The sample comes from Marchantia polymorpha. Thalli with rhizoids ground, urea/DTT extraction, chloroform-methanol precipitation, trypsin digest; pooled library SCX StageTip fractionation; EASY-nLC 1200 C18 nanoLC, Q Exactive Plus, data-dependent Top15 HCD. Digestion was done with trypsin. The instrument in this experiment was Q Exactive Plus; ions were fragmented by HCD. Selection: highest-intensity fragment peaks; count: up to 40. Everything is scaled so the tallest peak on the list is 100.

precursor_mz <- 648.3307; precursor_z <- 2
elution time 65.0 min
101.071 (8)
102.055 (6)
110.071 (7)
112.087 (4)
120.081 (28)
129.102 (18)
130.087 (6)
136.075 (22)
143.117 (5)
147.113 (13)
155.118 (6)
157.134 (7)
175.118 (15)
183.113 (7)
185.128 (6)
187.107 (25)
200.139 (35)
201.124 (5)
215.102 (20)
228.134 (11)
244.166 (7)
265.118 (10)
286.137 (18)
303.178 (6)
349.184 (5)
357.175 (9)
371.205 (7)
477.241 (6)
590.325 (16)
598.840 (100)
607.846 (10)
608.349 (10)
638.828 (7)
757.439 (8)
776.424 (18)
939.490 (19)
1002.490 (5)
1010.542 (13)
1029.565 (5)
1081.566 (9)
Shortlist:
1. DVAAYSVLQSSR [firm]
PTMs: none
Mass error: -3.8 ppm
Explained intensity: 36%
Source protein: Pyrophosphate--fructose 6-phosphate 1-phosphotransferase subunit beta (PFP-BETA, A0A176W3Q8)
Interpreted peaks: 187.107 -> a2, 136.075 -> imm(Y), 215.102 -> b2, 939.490 -> y8, 286.137 -> b3, 776.424 -> y7, 590.325 -> y5, 175.118 -> y1, 1081.566 -> y10, 357.175 -> b4, 101.071 -> imm(Q), 477.241 -> y4, 349.184 -> y3, 112.087 -> imm(R-NH3)